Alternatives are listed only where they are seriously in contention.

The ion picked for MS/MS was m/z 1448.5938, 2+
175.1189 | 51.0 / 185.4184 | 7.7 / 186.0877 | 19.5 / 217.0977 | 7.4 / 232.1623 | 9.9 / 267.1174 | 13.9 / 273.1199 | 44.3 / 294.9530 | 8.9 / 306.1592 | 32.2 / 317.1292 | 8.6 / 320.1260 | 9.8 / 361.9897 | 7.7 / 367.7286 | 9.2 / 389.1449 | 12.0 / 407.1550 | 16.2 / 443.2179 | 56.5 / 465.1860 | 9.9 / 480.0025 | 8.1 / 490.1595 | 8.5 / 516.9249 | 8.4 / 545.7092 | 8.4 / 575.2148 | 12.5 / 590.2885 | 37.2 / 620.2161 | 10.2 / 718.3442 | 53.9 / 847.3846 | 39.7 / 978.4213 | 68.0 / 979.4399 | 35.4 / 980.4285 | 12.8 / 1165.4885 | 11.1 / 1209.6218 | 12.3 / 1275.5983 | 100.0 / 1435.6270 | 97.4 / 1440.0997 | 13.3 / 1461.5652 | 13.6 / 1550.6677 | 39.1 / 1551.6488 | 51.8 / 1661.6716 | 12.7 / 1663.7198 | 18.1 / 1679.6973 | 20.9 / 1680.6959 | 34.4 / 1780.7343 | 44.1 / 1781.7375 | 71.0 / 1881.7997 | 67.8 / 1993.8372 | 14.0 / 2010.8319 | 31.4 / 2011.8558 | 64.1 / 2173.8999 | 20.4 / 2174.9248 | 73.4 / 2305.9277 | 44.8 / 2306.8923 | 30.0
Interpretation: GDFSGQMYETTEDC(+57.02)PSIMEQFHMR
Assignment confidence: 0.99
Mods: carbamidomethylation on C14
Formula: C121H178N32O43S4
Precursor mass error: +4.2 ppm
Matched intensity: 68%
From protein: Gamma-crystallin S (CRYGS, P22914)
Peak identities:
175.1189 | 51.0 (y1) / 185.4184 | 7.7 (?) / 186.0877 | 19.5 (internal GQ) / 217.0977 | 7.4 (?) / 232.1623 | 9.9 (?) / 267.1174 | 13.9 (?) / 273.1199 | 44.3 (internal SGQ) / 294.9530 | 8.9 (?) / 306.1592 | 32.2 (y2) / 317.1292 | 8.6 (internal GQM) / 320.1260 | 9.8 (b3) / 361.9897 | 7.7 (?) / 367.7286 | 9.2 (?) / 389.1449 | 12.0 (b4-H2O) / 407.1550 | 16.2 (b4) / 443.2179 | 56.5 (y3) / 465.1860 | 9.9 (?) / 480.0025 | 8.1 (?) / 490.1595 | 8.5 (?) / 516.9249 | 8.4 (?) / 545.7092 | 8.4 (?) / 575.2148 | 12.5 (b6-NH3) / 590.2885 | 37.2 (y4) / 620.2161 | 10.2 (?) / 718.3442 | 53.9 (y5) / 847.3846 | 39.7 (y6) / 978.4213 | 68.0 (y7) / 979.4399 | 35.4 (?) / 980.4285 | 12.8 (?) / 1165.4885 | 11.1 (?) / 1209.6218 | 12.3 (?) / 1275.5983 | 100.0 (y10) / 1435.6270 | 97.4 (y11) / 1440.0997 | 13.3 (?) / 1461.5652 | 13.6 (?) / 1550.6677 | 39.1 (y12) / 1551.6488 | 51.8 (?) / 1661.6716 | 12.7 (y13-H2O) / 1663.7198 | 18.1 (?) / 1679.6973 | 20.9 (y13) / 1680.6959 | 34.4 (y13 isotope) / 1780.7343 | 44.1 (y14) / 1781.7375 | 71.0 (y14 isotope) / 1881.7997 | 67.8 (y15) / 1993.8372 | 14.0 (?) / 2010.8319 | 31.4 (y16) / 2011.8558 | 64.1 (?) / 2173.8999 | 20.4 (y17) / 2174.9248 | 73.4 (?) / 2305.9277 | 44.8 (?) / 2306.8923 | 30.0 (b20)

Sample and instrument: The sample was prepared from Homo sapiens. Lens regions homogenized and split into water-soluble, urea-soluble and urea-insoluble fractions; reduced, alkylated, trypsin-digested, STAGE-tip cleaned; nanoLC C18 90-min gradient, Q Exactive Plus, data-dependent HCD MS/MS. Experimental condition: material: lens fiber cells; extract: urea-soluble fraction; lens region: inner nucleus. For digestion, trypsin was used. The data were collected using HCD fragmentation.